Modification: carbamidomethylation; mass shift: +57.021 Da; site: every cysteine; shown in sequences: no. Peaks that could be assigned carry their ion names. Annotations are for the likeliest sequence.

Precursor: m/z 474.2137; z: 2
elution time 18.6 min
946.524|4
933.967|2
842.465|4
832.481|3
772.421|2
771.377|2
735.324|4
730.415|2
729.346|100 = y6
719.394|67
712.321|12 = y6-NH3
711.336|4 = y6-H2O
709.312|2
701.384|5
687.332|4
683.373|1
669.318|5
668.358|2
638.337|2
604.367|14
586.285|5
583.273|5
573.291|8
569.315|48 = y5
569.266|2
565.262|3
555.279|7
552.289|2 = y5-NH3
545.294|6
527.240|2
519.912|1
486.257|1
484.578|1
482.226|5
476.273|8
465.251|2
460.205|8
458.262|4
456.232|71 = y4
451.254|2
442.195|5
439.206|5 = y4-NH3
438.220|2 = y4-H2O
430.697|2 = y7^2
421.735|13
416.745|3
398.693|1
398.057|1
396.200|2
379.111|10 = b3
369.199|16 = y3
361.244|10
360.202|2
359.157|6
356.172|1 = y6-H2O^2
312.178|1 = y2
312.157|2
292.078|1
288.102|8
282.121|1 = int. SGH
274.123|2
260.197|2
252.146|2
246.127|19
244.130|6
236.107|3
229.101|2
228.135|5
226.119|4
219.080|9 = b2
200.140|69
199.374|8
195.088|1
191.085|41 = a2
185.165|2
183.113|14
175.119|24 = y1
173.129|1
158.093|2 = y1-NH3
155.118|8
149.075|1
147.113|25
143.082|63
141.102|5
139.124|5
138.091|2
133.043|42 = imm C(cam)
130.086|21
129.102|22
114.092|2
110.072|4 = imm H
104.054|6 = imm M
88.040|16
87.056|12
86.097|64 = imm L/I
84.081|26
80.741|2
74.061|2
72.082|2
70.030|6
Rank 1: SMCLSGHR
Reliability: almost certain
Monoisotopic mass: 946.4113 Da | Cleavages seen: 7 of 7 | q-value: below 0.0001 | Measured neutral mass: 946.413 Da | Stretches of unproven order: none
Likely co-fragmented peptide: NIDKDTIK (2+), giving y1 = 147.113, b2 = 228.135, y2 = 260.197, y3 = 361.244, y4 = 476.273, b5 = 586.285, y5 = 604.367, b6 = 687.332, y6 = 719.394, y7 = 832.481

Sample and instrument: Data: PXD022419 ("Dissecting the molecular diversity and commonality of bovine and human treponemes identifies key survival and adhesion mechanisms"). Experimental condition: organism: Treponema phagedenis; material: cell pellet. Enzymatic digestion was performed using trypsin. The instrument used was Q Exactive.